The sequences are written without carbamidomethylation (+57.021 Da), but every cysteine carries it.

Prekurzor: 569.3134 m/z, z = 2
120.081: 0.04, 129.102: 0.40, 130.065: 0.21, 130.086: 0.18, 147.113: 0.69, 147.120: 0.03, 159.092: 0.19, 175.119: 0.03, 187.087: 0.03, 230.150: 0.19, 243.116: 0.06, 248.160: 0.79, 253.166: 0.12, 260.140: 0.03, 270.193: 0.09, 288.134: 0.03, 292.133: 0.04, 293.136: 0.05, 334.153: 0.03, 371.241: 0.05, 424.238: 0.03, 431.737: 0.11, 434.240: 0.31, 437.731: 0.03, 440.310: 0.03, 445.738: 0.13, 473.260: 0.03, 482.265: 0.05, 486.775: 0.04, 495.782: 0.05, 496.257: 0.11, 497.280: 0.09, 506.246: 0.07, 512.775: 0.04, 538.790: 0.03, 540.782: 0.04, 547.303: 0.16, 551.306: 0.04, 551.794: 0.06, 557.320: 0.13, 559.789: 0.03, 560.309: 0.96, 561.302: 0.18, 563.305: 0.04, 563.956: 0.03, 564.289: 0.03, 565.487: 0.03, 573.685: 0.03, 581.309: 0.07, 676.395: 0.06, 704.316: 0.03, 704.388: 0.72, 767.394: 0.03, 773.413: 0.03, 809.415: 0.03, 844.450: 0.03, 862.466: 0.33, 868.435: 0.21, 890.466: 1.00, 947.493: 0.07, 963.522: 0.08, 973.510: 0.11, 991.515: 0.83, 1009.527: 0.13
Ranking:
  IRTWFWTK (almost certain)
Modified residues: none
Theoretical neutral mass: 1136.6131 Da
Explained intensity: 77%
Bonds covered: 7 of 7
Annotation:
147.113  y(1)
248.160  y(2)
434.240  y(3)
581.309  y(4)
767.394  y(5)
868.435  y(6)
512.775  y(7) 2+
270.193  b(2)
371.241  b(3)
557.320  b(4)
704.388  b(5)
890.466  b(6)
445.738  b(6) 2+
991.515  b(7)
496.257  b(7) 2+
129.102  y(1)-H2O
130.086  y(1)-NH3
230.150  y(2)-H2O
253.166  b(2)-NH3
973.510  b(7)-H2O
676.395  a(5)
963.522  a(7)
560.309  precursor-H2O 2+
260.140  int TW-CO
288.134  int TW
334.153  int WF
120.081  imm. F
159.092  imm. W

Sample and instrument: Sample details: run type: standard. Ions fragmented via HCD. Sample: chemically synthesised peptides.